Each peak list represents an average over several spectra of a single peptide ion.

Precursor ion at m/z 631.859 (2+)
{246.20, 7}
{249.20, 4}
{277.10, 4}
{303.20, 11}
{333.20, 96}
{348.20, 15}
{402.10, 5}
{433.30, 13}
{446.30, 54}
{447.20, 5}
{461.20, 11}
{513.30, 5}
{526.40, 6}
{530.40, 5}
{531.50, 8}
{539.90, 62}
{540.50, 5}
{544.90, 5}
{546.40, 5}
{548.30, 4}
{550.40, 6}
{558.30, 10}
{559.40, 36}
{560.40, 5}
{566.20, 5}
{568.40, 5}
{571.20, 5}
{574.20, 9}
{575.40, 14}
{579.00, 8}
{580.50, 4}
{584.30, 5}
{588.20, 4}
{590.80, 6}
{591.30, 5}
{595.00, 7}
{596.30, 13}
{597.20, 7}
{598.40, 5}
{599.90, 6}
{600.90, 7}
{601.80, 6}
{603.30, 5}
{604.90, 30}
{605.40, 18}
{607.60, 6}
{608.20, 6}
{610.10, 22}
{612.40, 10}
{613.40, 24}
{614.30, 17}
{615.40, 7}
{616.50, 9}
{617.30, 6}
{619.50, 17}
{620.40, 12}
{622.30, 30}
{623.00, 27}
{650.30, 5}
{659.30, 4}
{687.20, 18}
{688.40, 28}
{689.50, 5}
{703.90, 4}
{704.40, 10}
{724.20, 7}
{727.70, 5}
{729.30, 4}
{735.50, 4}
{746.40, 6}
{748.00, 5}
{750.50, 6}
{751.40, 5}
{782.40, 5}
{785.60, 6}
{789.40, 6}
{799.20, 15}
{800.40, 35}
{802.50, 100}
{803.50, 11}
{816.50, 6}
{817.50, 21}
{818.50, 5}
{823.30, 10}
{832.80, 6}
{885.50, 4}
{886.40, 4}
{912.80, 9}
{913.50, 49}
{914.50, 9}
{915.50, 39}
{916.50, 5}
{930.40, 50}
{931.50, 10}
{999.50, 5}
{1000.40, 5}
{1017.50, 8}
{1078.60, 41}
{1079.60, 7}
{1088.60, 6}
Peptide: LAYLNELISAR, confident
PTMs: none
Calculated monoisotopic mass: 1261.7030 Da
Explained intensity: 59%
Source protein: Probable NADH-ubiquinone oxidoreductase C947.15c, mitochondrial (SPBC947.15c, O43090)
Annotated peaks: 802.50 is y7, 333.20 is y3, 539.90 is y9(2+), 446.30 is y4, 930.40 is b8, 913.50 is b8-NH3, 1078.60 is y9, 915.50 is y8, 559.40 is y5, 800.40 is b7-NH3, 688.40 is y6, 623.00 is precursor-H2O(2+), 817.50 is b7, 348.20 is b3, 575.40 is b5 or y10(2+), 433.30 is a4, 461.20 is b4, 803.50 is y7 13C, 558.30 is b5-NH3, 931.50 is b8 13C, 704.40 is b6, 914.50 is b8-NH3 13C, 1017.50 is b9, 1079.60 is y9 13C, 246.20 is y2, 1088.60 is b10, 999.50 is b9-H2O, 916.50 is y8 13C, 818.50 is b7 13C, 689.50 is y6 13C, 447.20 is y4 13C, 560.40 is y5 13C

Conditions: Sample source (organism): Schizosaccharomyces pombe. Precursors were fragmented using CID. Expect fragment mass errors of up to 0.5 m/z.